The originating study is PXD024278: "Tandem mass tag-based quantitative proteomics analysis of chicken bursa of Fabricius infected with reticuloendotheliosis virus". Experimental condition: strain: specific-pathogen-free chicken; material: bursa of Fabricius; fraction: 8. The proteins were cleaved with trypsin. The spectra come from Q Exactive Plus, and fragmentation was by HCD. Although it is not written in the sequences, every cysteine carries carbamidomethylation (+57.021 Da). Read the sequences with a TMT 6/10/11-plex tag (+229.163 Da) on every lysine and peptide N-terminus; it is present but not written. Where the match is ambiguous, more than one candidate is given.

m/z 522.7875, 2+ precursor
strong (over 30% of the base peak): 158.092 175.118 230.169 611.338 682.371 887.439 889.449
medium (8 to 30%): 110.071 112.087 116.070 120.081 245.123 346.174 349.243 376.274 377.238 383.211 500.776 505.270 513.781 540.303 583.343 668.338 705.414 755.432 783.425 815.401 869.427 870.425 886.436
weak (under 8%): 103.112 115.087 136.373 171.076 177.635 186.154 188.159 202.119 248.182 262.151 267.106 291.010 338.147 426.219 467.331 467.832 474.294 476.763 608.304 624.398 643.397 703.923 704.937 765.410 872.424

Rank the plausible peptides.
FYAATSR
Confidence: 0.98

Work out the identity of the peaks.
Imm-R-NH3 112.09, Imm-F 120.08, y1-NH3+ 158.09, y1+ 175.12, whole tag 230.17, y2-NH3+ 245.12, y2+ 262.15, y3-NH3+ 346.17, a1+ 349.24, b1+ 377.24, y5+ 505.27, p-H2O++ 513.78, b2+ 540.30, a3+ 583.34, b3+ 611.34, y6+ 668.34, b4+ 682.37, a5+ 755.43, b5-H2O+ 765.41, b5+ 783.43